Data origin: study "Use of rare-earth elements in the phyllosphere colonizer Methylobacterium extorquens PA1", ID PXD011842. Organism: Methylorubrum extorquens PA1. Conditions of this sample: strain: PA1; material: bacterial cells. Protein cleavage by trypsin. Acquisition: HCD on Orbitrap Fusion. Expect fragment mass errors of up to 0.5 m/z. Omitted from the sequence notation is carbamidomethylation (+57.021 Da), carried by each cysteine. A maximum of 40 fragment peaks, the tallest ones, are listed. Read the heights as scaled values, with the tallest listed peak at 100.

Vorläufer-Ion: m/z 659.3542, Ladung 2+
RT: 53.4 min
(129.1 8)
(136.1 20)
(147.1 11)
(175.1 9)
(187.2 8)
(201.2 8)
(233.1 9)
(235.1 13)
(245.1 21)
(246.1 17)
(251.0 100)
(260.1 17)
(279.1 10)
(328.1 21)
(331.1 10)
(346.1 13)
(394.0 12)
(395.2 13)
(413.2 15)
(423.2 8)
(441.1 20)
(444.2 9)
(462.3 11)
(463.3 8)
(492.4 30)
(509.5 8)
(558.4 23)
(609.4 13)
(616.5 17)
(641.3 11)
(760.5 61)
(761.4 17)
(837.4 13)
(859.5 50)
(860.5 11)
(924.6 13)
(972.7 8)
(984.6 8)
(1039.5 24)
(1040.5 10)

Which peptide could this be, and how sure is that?
EDTIVTTGGLVGR
Probability: 0.99

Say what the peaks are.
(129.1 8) ?
(136.1 20) ?
(147.1 11) ?
(175.1 9) y1
(187.2 8) ?
(201.2 8) ?
(233.1 9) ?
(235.1 13) ?
(245.1 21) b2
(246.1 17) ?
(251.0 100) ?
(260.1 17) ?
(279.1 10) ?
(328.1 21) b3-H2O
(331.1 10) y3
(346.1 13) b3
(394.0 12) ?
(395.2 13) ?
(413.2 15) ?
(423.2 8) ?
(441.1 20) ?
(444.2 9) y4
(462.3 11) ?
(463.3 8) ?
(492.4 30) ?
(509.5 8) ?
(558.4 23) y6 or b5
(609.4 13) ?
(616.5 17) ?
(641.3 11) b6-H2O
(760.5 61) y8
(761.4 17) y8 isotope
(837.4 13) ?
(859.5 50) y9
(860.5 11) y9 isotope
(924.6 13) ?
(972.7 8) y10
(984.6 8) ?
(1039.5 24) ?
(1040.5 10) ?

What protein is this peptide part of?
Sec translocon accessory complex subunit YajC (yajC, A0A1S1PBT6), residues 57 to 69.

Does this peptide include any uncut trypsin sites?
No, none.

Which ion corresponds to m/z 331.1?
Ion: y3. m/z: 331.1. Corresponds to the last 3 residues (VGR), charge 1+.